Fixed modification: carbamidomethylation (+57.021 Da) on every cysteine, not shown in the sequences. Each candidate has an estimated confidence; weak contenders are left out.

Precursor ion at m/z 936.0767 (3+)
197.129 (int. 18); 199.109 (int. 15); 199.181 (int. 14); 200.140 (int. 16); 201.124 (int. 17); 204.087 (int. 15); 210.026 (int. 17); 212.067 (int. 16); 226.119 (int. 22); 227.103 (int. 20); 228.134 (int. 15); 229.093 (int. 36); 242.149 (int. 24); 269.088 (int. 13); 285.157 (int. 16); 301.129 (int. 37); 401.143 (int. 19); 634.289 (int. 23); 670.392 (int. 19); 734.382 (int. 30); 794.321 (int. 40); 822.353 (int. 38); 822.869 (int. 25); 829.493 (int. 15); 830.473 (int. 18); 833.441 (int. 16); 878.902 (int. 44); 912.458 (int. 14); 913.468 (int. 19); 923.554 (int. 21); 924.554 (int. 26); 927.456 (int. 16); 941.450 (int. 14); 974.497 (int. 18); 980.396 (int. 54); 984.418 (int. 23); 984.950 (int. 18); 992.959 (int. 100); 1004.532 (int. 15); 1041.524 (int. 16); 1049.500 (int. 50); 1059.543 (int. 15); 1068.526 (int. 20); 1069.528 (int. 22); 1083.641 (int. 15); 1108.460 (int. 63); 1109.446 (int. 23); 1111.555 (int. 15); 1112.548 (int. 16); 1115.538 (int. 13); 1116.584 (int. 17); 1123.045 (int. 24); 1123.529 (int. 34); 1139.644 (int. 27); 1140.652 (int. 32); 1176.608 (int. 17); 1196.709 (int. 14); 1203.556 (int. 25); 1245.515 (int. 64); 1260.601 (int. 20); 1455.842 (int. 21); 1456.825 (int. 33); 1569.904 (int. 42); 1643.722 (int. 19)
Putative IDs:
#1 NNGDCFILDLGNNIHQWCGSNSNR picked at isotope +1	0.90
Calculated mass: 2804.2143 Da
Explained intensity: 39%
Protein's organism: Homo sapiens
Residues whose order the peaks leave open: G3-D4, L8-D9, G11-I14, G19-R24
Assignments: b2-NH3 212.07, b2 229.09, b3-NH3 269.09, internal LGN 285.16, b4 401.14, y6 634.29, y7 794.32, y14 2+ 822.35, y15 2+ 878.90, y8 980.40, y17 2+ 992.96, y18 2+ 1049.50, y9 1108.46, y19 2+ 1123.05, y10 1245.52, y14 1643.72

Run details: The sample under study is from Homo sapiens. Recorded for this sample: material: lung tissue; clinical group: adjacent non-malignant lung tissue; method: nanoLC-MS/MS, Q Exactive Plus, data-dependent, label-free. Which fragmentation method? HCD.